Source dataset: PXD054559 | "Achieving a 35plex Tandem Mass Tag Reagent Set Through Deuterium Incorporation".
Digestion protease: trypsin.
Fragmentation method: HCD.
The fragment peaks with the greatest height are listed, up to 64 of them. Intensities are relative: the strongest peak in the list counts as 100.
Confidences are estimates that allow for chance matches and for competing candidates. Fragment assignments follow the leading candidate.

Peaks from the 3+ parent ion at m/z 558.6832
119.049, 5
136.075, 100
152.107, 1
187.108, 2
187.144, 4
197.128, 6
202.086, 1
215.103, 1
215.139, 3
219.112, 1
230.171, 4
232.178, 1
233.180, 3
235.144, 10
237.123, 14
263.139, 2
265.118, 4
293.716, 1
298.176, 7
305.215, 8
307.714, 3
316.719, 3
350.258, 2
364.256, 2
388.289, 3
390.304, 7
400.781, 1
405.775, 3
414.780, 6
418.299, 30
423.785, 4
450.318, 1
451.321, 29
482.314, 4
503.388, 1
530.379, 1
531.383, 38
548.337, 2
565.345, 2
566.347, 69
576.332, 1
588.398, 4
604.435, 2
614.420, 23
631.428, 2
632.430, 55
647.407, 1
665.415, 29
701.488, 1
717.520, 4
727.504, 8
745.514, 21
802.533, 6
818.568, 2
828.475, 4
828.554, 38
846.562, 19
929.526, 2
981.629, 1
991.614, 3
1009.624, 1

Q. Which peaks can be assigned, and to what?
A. immonium Y 136.075 | internal VD-CO 187.108 | internal LT-CO 187.144 | internal LT-H2O 197.128 | internal VD 215.103 | internal LT 215.139 | internal YV-CO 235.144 | internal TY-CO 237.123 | internal YV 263.139 | internal TY 265.118 | cleaved tag 305.215 | a1 390.304 | b1 418.299 | y1 451.321 | a2 503.388 | b2 531.383 | y2-H2O 548.337 | y2 566.347 | a3 604.435 | b3-H2O 614.420 | b3 632.430 | y3-H2O 647.407 | y3 665.415 | a4 717.520 | b4-H2O 727.504 | b4 745.514 | a5 818.568 | y4 828.475 | b5-H2O 828.554 | b5 846.562 | y5 929.526 | a6 981.629 | b6-H2O 991.614 | b6 1009.624

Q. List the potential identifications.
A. (+304.21)-ILTLTYVDK(+304.21)
Confidence: 99%
Could also be: none close

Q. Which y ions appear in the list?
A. y1, y2, y3, y4 and y5.

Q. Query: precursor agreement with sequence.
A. Theoretical m/z 558.6826; mass error +1.0 ppm.

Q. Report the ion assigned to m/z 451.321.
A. The signal at m/z 451.321 is annotated y1: the last residue (K), charge 1+.